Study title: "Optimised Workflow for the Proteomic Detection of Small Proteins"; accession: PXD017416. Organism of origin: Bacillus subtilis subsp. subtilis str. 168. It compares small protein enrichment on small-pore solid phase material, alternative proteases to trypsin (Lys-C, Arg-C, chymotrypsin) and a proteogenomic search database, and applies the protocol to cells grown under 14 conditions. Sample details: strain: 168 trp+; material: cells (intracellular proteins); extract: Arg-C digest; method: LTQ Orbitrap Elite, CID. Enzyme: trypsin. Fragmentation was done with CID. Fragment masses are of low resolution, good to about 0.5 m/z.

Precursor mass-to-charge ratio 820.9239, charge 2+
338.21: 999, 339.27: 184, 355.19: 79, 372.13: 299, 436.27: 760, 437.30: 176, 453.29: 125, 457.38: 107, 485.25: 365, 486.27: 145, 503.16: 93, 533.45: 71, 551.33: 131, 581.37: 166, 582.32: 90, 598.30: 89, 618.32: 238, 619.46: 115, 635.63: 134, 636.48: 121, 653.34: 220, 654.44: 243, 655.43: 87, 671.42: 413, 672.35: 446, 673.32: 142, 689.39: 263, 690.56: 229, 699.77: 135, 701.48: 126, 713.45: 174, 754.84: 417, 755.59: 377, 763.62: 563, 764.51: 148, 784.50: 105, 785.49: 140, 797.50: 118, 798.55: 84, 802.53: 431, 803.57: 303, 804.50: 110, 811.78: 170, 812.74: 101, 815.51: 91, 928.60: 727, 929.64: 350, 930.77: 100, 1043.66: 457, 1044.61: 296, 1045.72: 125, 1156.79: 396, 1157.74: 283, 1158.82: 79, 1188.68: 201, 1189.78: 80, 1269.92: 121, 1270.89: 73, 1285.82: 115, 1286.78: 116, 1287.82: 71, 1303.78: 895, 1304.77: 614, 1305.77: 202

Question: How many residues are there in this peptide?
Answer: 13 residues long.

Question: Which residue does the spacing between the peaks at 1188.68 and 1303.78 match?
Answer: Subtraction gives 115.10, which matches the residue mass of aspartate (D) (115.03).

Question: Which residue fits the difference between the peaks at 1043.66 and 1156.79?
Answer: The distance between the peaks is 113.13, which fits the residue mass of leucine or isoleucine (L/I), 113.08.

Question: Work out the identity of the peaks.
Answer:
y2 +YR: 338.21
y3 +D: 453.29
y6 +PHK: 815.51
y7 +L: 928.60
y8 +D: 1043.66
y9 +L: 1156.79
y10 +I: 1269.92
y10++: 635.63
y11++ +Q: 699.77
y12++ +Q: 763.62
b3 +DQQ: 372.13
b4 +I: 485.25
b5 +L: 598.30
b6 +D: 713.45
b10: 1188.68
b11 +D: 1303.78
y5-NH3: 701.48
y6-H2O: 797.50
b3-NH3: 355.19
b11-H2O: 1285.82
b11-NH3: 1286.78
a4: 457.38
y4 or b5-NH3: 581.37
b4 isotope: 486.27
y7 isotope: 929.64
y8 isotope: 1044.61
y9 isotope: 1157.74
b10 isotope: 1189.78
y10 isotope: 1270.89
b11-NH3 isotope: 1287.82
b11 isotope: 1304.77

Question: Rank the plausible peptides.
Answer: DQQILDLPHKDYR - 99%

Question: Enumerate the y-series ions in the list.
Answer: y2, y3, y6, y7, y8, y9, y10, y11 and y12.

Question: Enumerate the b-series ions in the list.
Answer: b3, b4, b5, b6, b10 and b11.

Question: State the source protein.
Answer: Glyceraldehyde-3-phosphate dehydrogenase 1 (gapA, P09124), residues 184 to 196.

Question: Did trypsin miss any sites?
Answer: missed=1; after K10.